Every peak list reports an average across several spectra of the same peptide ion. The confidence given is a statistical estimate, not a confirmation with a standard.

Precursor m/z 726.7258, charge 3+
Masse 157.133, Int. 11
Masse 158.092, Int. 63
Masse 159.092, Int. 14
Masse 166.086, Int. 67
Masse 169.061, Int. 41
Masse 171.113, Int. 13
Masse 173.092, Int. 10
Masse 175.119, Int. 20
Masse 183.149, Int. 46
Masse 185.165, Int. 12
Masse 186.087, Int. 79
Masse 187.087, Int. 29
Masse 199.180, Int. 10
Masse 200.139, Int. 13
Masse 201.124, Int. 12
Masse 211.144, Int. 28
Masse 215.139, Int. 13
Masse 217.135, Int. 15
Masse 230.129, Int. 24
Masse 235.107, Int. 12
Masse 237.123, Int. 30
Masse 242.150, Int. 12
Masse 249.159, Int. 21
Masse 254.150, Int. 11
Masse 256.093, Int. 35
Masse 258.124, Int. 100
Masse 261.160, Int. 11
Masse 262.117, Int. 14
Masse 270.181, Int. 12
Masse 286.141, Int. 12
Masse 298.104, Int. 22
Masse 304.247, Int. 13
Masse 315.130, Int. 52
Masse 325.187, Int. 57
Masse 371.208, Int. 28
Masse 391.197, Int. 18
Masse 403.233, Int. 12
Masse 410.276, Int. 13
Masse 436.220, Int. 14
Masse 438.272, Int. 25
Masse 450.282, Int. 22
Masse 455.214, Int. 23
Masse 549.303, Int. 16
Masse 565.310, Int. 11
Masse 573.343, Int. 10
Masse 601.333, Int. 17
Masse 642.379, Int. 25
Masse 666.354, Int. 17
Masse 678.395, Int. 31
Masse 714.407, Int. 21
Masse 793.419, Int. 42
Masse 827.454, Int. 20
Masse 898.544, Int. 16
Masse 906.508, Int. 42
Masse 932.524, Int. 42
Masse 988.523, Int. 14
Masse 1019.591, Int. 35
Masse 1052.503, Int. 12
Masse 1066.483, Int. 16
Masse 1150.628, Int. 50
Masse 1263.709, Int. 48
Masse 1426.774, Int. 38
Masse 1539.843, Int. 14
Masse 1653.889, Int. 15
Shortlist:
1. NAEPLNLYLMLLDIDRFK (confidence 0.99)
Matched intensity: 52%
Backbone bonds with an ion: 12 of 17
Protein match: Diguanylate cyclase DgcZ (dgcZ, P31129)
Annotated peaks: 158.092 [a2], 169.061 [b2-17], 183.149 [internal PL-28], 186.087 [b2], 211.144 [internal PL], 298.104 [b3-17], 315.130 [b3], 325.187 [internal PLN], 391.197 [internal NLY], 438.272 [internal PLNL], 450.282 [y3], 565.310 [y4], 601.333 [internal PLNLY], 678.395 [y5], 793.419 [y6], 827.454 [y13(2+)], 906.508 [y7], 932.524 [y15(2+)], 988.523 [y16-17(2+)], 1019.591 [y8], 1150.628 [y9], 1263.709 [y10], 1426.774 [y11], 1653.889 [y13]

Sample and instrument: Derived from Escherichia coli. Fragmentation used: HCD.